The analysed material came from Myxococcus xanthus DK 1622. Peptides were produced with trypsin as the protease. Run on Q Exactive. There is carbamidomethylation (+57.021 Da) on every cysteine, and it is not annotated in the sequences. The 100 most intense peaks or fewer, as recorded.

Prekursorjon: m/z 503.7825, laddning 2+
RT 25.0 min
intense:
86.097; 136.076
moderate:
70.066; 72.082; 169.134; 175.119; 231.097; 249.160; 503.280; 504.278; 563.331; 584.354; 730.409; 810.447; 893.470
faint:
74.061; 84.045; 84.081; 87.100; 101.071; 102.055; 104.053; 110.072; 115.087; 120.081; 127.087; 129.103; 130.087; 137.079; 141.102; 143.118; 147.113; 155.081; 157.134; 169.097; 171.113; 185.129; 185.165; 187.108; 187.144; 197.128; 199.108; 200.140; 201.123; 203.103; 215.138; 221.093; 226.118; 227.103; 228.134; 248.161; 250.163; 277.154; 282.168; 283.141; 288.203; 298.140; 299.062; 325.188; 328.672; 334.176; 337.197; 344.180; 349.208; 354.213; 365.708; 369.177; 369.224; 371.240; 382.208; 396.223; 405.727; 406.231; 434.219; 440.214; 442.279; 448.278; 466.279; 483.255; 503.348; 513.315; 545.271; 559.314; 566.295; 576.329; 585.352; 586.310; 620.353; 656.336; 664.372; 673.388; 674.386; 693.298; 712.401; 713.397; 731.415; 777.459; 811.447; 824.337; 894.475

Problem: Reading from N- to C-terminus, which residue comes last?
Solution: That is lysine (K).

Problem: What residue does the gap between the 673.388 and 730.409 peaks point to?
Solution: The gap amounts to 57.021; the matching residue is glycine (G) at residue mass 57.021.

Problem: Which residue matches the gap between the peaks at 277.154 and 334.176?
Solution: The distance between the peaks is 57.022, which fits the residue mass of glycine (G), 57.021.

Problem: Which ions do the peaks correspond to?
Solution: {"147.113": "y1 +K", "248.161": "y2 +T", "349.208": "y3 +T", "448.278": "y4 +V", "576.329": "y5 +Q", "673.388": "y6 +P", "337.197": "y6++", "730.409": "y7 +G", "365.708": "y7++", "893.470": "y8 +Y", "277.154": "b2 +IY", "334.176": "b3 +G", "129.103": "y1-H2O", "130.087": "y1-NH3", "559.314": "y5-NH3", "712.401": "y7-H2O", "249.160": "a2", "127.087": "int(GP-CO)", "155.081": "int(GP)", "200.140": "int(QV-CO)", "201.123": "int(VT)", "203.103": "int(TT)", "221.093": "int(YG)", "226.118": "int(PQ)", "228.134": "int(QV)", "283.141": "int(GPQ)", "325.188": "int(PQV)", "382.208": "int(GPQV)", "70.066": "immonium P", "72.082": "immonium V", "74.061": "immonium T", "84.045": "immonium Q-NH3", "84.081": "immonium K-NH3", "86.097": "immonium L/I", "101.071": "immonium Q", "136.076": "immonium Y", "87.100": "immonium L/I M+1", "137.079": "immonium Y M+1", "250.163": "a2 M+1", "674.386": "y6 M+1", "731.415": "y7 M+1", "894.475": "y8 M+1"}

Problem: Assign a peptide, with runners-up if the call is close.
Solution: IYGPQVTTK
Confidence: 0.99
Other possibilities: nothing close

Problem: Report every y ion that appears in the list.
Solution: y1, y2, y3, y4, y5, y6, y7 and y8.

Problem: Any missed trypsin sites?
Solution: No missed sites.

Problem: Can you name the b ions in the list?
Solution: b2 and b3.